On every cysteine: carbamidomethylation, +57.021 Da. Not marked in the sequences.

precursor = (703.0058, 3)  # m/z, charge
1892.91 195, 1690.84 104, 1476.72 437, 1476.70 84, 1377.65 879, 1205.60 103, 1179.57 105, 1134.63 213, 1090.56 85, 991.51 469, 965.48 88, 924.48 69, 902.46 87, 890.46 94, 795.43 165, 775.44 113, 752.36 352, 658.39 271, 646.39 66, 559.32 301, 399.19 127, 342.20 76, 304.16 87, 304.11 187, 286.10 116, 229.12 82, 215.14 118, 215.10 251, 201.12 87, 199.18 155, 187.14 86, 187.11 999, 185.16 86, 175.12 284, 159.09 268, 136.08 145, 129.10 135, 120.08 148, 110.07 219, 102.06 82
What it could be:
1. DVSDTLVGDDVTDETLKER [0.99]
Mods: none; Formula: C86H143N23O38; Calculated mass: 2105.9964 Da; Mass error: -0.4 ppm; Matched intensity: 60%; Bond coverage: 12 of 18; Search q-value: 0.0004; Neutral mass: 2105.996 Da; Order not fixed by the main ion series: D1-V2, S3-D4, T5-L6, G8-D9, T15-K17
Fragment ions: 102.06 -> E immonium | 175.12 -> y1+ | 187.11 -> a2+ | 187.14 -> internal TL-CO | 201.12 -> internal VT | 215.10 -> b2+ | 215.14 -> internal TL | 286.10 -> internal SDT-H2O | 304.11 -> internal SDT | 304.16 -> y2+ | 646.39 -> y5+ | 775.44 -> y6+ | 890.46 -> y7+ | 991.51 -> y8+ | 1090.56 -> y9+ | 1205.60 -> y10+ | 1377.65 -> y12+ | 1476.72 -> y13+ | 1690.84 -> y15+ | 1892.91 -> y17+

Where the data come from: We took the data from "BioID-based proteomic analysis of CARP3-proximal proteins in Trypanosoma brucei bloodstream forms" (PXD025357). The sample material stems from Trypanosoma brucei. Conditions of this sample: material: cells; time: bloodstream form. The proteins had been digested by trypsin. Instrument: Q Exactive. Charge deconvolution was applied to those fragments whose charge was readable.